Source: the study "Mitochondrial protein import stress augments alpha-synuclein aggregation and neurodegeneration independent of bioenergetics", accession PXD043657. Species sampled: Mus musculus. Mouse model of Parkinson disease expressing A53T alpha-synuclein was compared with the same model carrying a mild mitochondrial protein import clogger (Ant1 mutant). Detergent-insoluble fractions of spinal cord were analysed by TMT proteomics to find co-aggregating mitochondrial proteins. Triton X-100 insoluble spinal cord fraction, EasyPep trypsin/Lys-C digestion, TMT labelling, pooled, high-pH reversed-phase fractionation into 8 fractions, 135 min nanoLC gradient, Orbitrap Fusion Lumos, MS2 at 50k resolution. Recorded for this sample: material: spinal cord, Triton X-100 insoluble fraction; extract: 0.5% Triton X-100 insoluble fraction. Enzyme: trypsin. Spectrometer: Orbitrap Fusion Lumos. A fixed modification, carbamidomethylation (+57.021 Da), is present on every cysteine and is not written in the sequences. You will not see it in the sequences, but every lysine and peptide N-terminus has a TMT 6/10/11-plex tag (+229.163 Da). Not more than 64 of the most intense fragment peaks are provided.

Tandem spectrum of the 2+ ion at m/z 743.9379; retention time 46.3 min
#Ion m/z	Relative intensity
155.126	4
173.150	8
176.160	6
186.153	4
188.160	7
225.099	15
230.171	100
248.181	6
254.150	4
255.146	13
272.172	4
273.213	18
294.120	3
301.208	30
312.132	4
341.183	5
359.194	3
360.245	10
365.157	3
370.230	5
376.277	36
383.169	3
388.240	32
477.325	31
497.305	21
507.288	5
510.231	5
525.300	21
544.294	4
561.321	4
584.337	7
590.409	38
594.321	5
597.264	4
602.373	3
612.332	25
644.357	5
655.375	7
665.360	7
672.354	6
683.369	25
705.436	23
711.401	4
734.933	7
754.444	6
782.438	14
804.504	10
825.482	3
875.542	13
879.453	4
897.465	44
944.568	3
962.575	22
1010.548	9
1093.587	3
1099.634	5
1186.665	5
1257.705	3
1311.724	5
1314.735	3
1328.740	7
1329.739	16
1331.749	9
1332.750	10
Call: ASHSAVDITK
P(correct): 99%
Not ruled out: none found
Modifications: only the fixed ones; Molecular formula: C59[13C]8H113N15[15N]2O20; Theoretical neutral mass: 1485.8557 Da; Mass error: +3.7 ppm; Intensity explained: 80%; Neutral mass: 1485.861 Da; Stretches of unproven order: none
Assigned peaks: y1 +K = 376.277, y2 +T = 477.325, y3 +I = 590.409, y4 +D = 705.436, y5 +V = 804.504, y6 +A = 875.542, y7 +S = 962.575, y8 +H = 1099.634, y9 +S = 1186.665, b1 +A = 301.208, b2 +S = 388.240, b3 +H = 525.300, b4 +S = 612.332, b5 +A = 683.369, b6 +V = 782.438, b7 +D = 897.465, b8 +I = 1010.548, y7-18 = 944.568, b2-18 = 370.230, b3-18 = 507.288, b4-18 = 594.321, b5-18 = 665.360, b7-18 = 879.453, b9-18 = 1093.587, a1 = 273.213, a2 = 360.245, a3 = 497.305, a4 = 584.337, a5 = 655.375, a6 = 754.444, precursor-18^2 = 734.933, int(SH) = 225.099, int(SHS-18) = 294.120, int(SHS) = 312.132, int(SHSA) = 383.169, cleaved tag = 230.171